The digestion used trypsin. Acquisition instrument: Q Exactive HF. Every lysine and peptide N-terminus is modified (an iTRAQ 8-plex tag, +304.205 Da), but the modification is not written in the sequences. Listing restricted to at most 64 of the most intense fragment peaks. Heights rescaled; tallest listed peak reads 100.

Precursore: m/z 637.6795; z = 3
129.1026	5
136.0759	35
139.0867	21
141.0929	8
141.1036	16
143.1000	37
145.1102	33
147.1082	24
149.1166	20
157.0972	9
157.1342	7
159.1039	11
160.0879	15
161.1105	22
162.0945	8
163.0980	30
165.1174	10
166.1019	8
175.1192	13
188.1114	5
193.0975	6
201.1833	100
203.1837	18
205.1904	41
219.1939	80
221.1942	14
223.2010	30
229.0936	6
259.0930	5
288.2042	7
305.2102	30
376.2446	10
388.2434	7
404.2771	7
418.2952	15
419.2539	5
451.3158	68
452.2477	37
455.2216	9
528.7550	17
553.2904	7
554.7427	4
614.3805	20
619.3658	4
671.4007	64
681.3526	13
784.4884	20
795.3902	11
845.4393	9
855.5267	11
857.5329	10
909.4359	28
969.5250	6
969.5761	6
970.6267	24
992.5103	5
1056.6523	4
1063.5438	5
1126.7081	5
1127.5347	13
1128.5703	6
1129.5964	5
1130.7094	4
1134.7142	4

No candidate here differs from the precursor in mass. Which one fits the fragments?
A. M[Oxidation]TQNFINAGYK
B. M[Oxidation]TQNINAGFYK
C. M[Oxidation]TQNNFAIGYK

M[Oxidation]TQNNFAIGYK, candidate C. Matched b and y fragment ions: 8 for A, 6 for B and 11 for C.

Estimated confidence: confident
Peak annotations: imm Y at 136.0759 | whole tag at 305.2102 | y1+ at 451.3158 | b1+ at 452.2477 | b2+ at 553.2904 | y2+ at 614.3805 | y3+ at 671.4007 | b3+ at 681.3526 | y4+ at 784.4884 | b4+ at 795.3902 | b5-CH4SO+ at 845.4393 | y5+ at 855.5267 | b5+ at 909.4359 | b6-CH4SO+ at 992.5103 | b7-CH4SO+ at 1063.5438 | b7+ at 1127.5347